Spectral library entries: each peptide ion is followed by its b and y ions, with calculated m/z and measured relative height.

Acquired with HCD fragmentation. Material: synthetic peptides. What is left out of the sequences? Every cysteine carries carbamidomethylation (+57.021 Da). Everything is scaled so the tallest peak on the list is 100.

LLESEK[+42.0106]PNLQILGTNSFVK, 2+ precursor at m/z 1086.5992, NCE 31
1. 147.113 = 2 (y1)
2. 227.175 = 16 (b2)
3. 246.181 = 1 (y2)
4. 356.218 = 7 (b3)
5. 393.250 = 2 (y3)
6. 443.250 = 3 (b4)
7. 480.282 = 5 (y4)
8. 572.293 = 6 (b5)
9. 594.325 = 9 (y5)
10. 695.372 = 8 (y6)
11. 715.904 = 6 (y13++)
12. 742.398 = 9 (b6)
13. 752.394 = 37 (y7)
14. 800.956 = 6 (y14++)
15. 839.451 = 2 (b7)
16. 865.478 = 30 (y8)
17. 978.562 = 23 (y9)
18. 1106.620 = 13 (y10)
19. 1194.636 = 2 (b10)
20. 1219.704 = 9 (y11)
21. 1333.747 = 5 (y12)
22. 1430.800 = 100 (y13)
23. 1600.906 = 7 (y14)

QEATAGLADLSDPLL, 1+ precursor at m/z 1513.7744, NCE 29
1. 329.146 = 30 (b3)
2. 342.239 = 100 (y3)
3. 430.193 = 23 (b4)
4. 457.266 = 15 (y4)
5. 501.230 = 18 (b5)
6. 558.252 = 29 (b6)
7. 671.336 = 42 (b7)
8. 742.373 = 38 (b8)
9. 772.409 = 15 (y7)
10. 843.446 = 20 (y8)
11. 857.400 = 80 (b9)
12. 970.484 = 48 (b10)
13. 1013.551 = 26 (y10)
14. 1057.516 = 17 (b11)
15. 1084.589 = 17 (y11)
16. 1172.543 = 91 (b12)
17. 1382.680 = 15 (b14)

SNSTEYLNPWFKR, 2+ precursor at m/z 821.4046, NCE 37
1. 175.119 = 34 (y1)
2. 202.082 = 53 (b2)
3. 289.114 = 12 (b3)
4. 303.214 = 11 (y2)
5. 390.162 = 1 (b4)
6. 450.282 = 16 (y3)
7. 519.205 = 3 (b5)
8. 636.362 = 6 (y4)
9. 733.414 = 100 (y5)
10. 847.457 = 72 (y6)
11. 960.541 = 56 (y7)
12. 1123.605 = 57 (y8)
13. 1252.647 = 30 (y9)
14. 1353.695 = 15 (y10)
15. 1440.727 = 9 (y11)

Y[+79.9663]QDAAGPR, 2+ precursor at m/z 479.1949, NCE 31
1. 175.119 = 11 (y1)
2. 272.172 = 13 (y2)
3. 329.193 = 41 (y3)
4. 372.096 = 17 (b2)
5. 400.230 = 23 (y4)
6. 471.267 = 33 (y5)
7. 487.122 = 5 (b3)
8. 586.294 = 100 (y6)
9. 714.353 = 5 (y7)

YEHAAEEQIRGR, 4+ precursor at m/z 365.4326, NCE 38
1. 175.119 = 20 (y1)
2. 194.624 = 3 (y3++)
3. 215.590 = 2 (b3++)
4. 232.140 = 32 (y2)
5. 251.166 = 7 (y4++)
6. 315.196 = 26 (y5++)
7. 379.717 = 38 (y6++)
8. 388.242 = 2 (y3)
9. 389.539 = 12 (y10+++)
10. 430.172 = 17 (b3)
11. 444.238 = 22 (y7++)
12. 479.757 = 57 (y8++)
13. 501.209 = 3 (b4)
14. 501.326 = 2 (y4)
15. 515.275 = 100 (y9++)
16. 572.246 = 1 (b5)
17. 583.805 = 2 (y10++)
18. 629.384 = 3 (y5)
19. 758.427 = 3 (y6)
20. 887.469 = 2 (y7)

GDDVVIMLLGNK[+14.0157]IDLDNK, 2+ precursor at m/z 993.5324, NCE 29
1. 147.113 = 11 (y1)
2. 261.156 = 96 (y2)
3. 288.083 = 18 (b3)
4. 376.183 = 15 (y3)
5. 387.151 = 74 (b4)
6. 486.219 = 59 (b5)
7. 489.267 = 24 (y4)
8. 599.304 = 45 (b6)
9. 694.384 = 13 (y12++)
10. 730.344 = 40 (b7)
11. 750.926 = 42 (y13++)
12. 800.461 = 15 (y14++)
13. 843.428 = 19 (b8)
14. 1013.534 = 21 (b10)
15. 1030.553 = 100 (y9)
16. 1143.637 = 77 (y10)
17. 1256.721 = 68 (y11)
18. 1387.761 = 59 (y12)
19. 1497.798 = 19 (b14)
20. 1500.845 = 20 (y13)
21. 1725.909 = 41 (b16)

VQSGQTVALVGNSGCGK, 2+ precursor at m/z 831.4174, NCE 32
1. 147.113 = 3 (y1)
2. 204.134 = 6 (y2)
3. 228.134 = 44 (b2)
4. 315.166 = 11 (b3)
5. 364.165 = 9 (y3)
6. 372.188 = 6 (b4)
7. 421.186 = 17 (y4)
8. 500.246 = 3 (b5)
9. 508.218 = 23 (y5)
10. 601.294 = 5 (b6)
11. 622.261 = 12 (y6)
12. 679.283 = 100 (y7)
13. 700.362 = 3 (b7)
14. 771.400 = 2 (b8)
15. 778.351 = 54 (y8)
16. 884.484 = 2 (b9)
17. 891.435 = 40 (y9)
18. 962.472 = 78 (y10)
19. 1040.573 = 3 (b11)
20. 1061.541 = 27 (y11)
21. 1162.589 = 29 (y12)
22. 1290.647 = 4 (y13)
23. 1347.669 = 8 (y14)
24. 1434.701 = 27 (y15)

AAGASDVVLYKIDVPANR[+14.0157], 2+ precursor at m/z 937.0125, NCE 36
1. 136.074 = 7 (imm Y)
2. 143.081 = 6 (b2)
3. 189.135 = 23 (y1)
4. 200.103 = 23 (b3)
5. 271.140 = 12 (b4)
6. 303.178 = 2 (y2)
7. 471.267 = 47 (y4)
8. 473.199 = 26 (b6)
9. 570.336 = 100 (y5)
10. 572.267 = 24 (b7)
11. 651.382 = 2 (y11++)
12. 671.336 = 13 (b8)
13. 685.363 = 38 (y6)
14. 784.420 = 3 (b9)
15. 798.447 = 45 (y7)
16. 801.946 = 2 (y14++)
17. 865.975 = 2 (y16++)
18. 926.542 = 55 (y8)
19. 1089.605 = 69 (y9)
20. 1202.689 = 60 (y10)
21. 1301.758 = 40 (y11)
22. 1303.689 = 2 (b13)
23. 1400.826 = 8 (y12)
24. 1515.853 = 5 (y13)
25. 1602.885 = 5 (y14)

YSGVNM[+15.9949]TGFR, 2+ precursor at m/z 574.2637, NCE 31
1. 175.119 = 9 (y1)
2. 251.103 = 40 (b2)
3. 308.124 = 20 (b3)
4. 322.187 = 5 (y2)
5. 371.171 = 18 (y6++)
6. 379.209 = 43 (y3)
7. 407.193 = 4 (b4)
8. 420.705 = 6 (y7++)
9. 449.216 = 4 (y8++)
10. 480.257 = 36 (y4)
11. 492.732 = 13 (y9++)
12. 521.235 = 2 (b5)
13. 627.292 = 23 (y5)
14. 741.335 = 100 (y6)
15. 840.403 = 14 (y7)
16. 897.425 = 78 (y8)
17. 984.457 = 51 (y9)